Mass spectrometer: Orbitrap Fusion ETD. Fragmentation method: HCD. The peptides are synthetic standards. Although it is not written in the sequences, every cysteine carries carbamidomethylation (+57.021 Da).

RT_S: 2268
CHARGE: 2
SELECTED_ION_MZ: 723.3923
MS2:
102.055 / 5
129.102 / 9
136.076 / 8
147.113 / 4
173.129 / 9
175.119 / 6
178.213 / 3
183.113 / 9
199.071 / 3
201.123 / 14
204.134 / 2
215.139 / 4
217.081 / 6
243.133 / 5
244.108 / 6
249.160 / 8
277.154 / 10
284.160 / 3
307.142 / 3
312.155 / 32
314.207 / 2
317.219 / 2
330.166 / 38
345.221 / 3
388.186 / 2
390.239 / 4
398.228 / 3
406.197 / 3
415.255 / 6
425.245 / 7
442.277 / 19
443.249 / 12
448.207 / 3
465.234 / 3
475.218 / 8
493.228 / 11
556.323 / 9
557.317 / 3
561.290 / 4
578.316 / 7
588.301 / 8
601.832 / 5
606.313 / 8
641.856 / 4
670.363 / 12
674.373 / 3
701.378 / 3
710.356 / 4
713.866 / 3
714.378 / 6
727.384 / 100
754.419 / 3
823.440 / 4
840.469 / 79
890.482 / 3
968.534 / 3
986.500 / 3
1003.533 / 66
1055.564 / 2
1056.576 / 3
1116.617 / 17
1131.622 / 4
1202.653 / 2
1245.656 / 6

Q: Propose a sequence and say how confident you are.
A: LSELYLGNNPGLR 99%

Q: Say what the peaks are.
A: 727.384: y7 | 840.469: y8 | 1003.533: y9 | 330.166: b3 | 312.155: b3-H2O | 442.277: y4 | 1116.617: y10 | 201.123: b2 | 443.249: b4 | 670.363: y6 | 493.228: int(SELY) | 277.154: int(LY) | 183.113: b2-H2O | 173.129: a2 | 556.323: y5 | 606.313: b5 | 136.076: immonium Y | 588.301: b5-H2O | 249.160: int(LY-CO) | 578.316: a5 | 415.255: a4 | 217.081: int(SE) | 1245.656: y11 | 175.119: y1 | 243.133: int(EL) | 102.055: immonium E | 710.356: y7-NH3 | 390.239: int(LYL) | 215.139: int(EL-CO) | 823.440: y8-NH3 | 986.500: b9-H2O | 406.197: int(ELY) | 345.221: y3 | 199.071: int(SE-H2O) | 557.317: y5 isotope | 388.186: int(ELY-H2O)

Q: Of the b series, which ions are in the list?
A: b2, b3, b4 and b5.

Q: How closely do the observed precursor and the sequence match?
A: From the calculated m/z, 723.3910, an error of +1.8 ppm follows.

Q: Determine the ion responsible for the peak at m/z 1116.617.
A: m/z 1116.617 is assigned as y10, that is, the last 10 residues (LYLGNNPGLR), charge 1+.